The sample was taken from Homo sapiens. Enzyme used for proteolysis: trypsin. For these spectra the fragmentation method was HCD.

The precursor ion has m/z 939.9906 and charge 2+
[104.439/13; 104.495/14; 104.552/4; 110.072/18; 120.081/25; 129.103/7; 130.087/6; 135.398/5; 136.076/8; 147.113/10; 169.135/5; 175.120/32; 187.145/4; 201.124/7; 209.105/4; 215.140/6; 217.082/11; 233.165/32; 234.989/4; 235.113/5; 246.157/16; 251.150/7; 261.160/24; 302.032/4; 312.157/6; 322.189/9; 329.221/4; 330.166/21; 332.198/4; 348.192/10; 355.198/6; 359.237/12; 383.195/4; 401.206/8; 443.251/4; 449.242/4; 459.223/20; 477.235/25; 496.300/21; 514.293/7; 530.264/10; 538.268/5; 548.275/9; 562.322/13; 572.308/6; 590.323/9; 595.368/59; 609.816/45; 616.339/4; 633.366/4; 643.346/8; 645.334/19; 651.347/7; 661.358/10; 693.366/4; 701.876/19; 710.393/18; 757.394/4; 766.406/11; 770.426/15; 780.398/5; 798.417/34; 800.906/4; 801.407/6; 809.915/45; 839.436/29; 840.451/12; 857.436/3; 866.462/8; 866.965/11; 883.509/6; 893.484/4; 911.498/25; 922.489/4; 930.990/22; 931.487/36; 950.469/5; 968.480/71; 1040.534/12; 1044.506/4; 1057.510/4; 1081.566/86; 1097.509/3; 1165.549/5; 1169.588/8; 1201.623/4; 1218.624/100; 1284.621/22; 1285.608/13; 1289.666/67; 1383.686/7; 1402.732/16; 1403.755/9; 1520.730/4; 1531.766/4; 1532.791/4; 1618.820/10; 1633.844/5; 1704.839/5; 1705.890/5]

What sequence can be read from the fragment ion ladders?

Given a precursor m/z of 939.9906 and a charge of 2+, the neutral mass equals 1877.967 Da.

Start at 19.018 (water plus a proton) and follow the y series from the C-terminus:
y1 175.120: +156.102 = R
y2 246.157: +71.037 = A
y3 359.237: +113.080 = L/I
y4 496.300: +137.063 = H
y5 595.368: +99.068 = V
y6 710.393: +115.025 = D
y7 839.436: +129.043 = E
y8 968.480: +129.044 = E
y9 1081.566: +113.086 = L/I
y10 1218.624: +137.058 = H
y11 1289.666: +71.042 = A
y12 1402.732: +113.066 = L/I
y14 1618.820: +216.088 = perhaps D + T, or E + S (order unknown)
Step from the final y ion to the whole peptide (MH+): 260.15 = perhaps F + L/I (order unknown)

b series, read from the N-terminus, starting from a proton (1.007):
b2 261.160: +260.153 = perhaps F + L/I (order unknown)
b3 348.192: +87.032 = S
b4 477.235: +129.043 = E
b5 590.323: +113.088 = L/I
b6 661.358: +71.035 = A
b7 798.417: +137.059 = H
b8 911.498: +113.081 = L/I
b9 1040.534: +129.036 = E
b10 1169.588: +129.054 = E
b11 1284.621: +115.033 = D
b12 1383.686: +99.065 = V
b13 1520.730: +137.044 = H
From: last b ion; to: whole peptide (MH+ - H2O); difference: 340.23 = a stretch that the mass alone does not identify

That gives <260.153>SELAHLEEDVHLAR; these steps do not settle the rest. Any L could be I.

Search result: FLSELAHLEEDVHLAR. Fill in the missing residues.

260.153: FL, 260.152 by calculation
Total: 1877.964 Da calculated, 1877.967 Da from the precursor.

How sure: firm
Marked peaks: Imm-H (110.072), Imm-F (120.081), y1 (175.120), internal LS (201.124), internal AH (209.105), internal SE (217.082), a2 (233.165), y2 (246.157), internal HL (251.150), b2 (261.160), internal LSE-H2O (312.157), internal LAH (322.189), internal LSE (330.166), b3 (348.192), y3 (359.237), internal SELA (401.206), internal LSEL (443.251), a4 (449.242), b4-H2O (459.223), b4 (477.235), y4 (496.300), a5 (562.322), b5-H2O (572.308), b5 (590.323), y5 (595.368), y10 2+ (609.816), a6 (633.366), b6-H2O (643.346), y11 2+ (645.334), b6 (661.358), y6-NH3 (693.366), y12 2+ (701.876), y6 (710.393), y13-H2O 2+ (757.394), y13 2+ (766.406), a7 (770.426), b7-H2O (780.398), b7 (798.417), y14-H2O 2+ (800.906), y14-NH3 2+ (801.407), y14 2+ (809.915), y7 (839.436), y15 2+ (866.462), y15 2+ isotope (866.965), a8 (883.509), b8-H2O (893.484), b8 (911.498), parent-H2O 2+ (930.990), parent-NH3 2+ (931.487), y8-H2O (950.469), y8 (968.480), b9 (1040.534), y9 (1081.566), b10 (1169.588), y10 (1218.624), b11 (1284.621), y11 (1289.666), b12 (1383.686), y12 (1402.732), b13 (1520.730), y14 (1618.820), b14 (1633.844)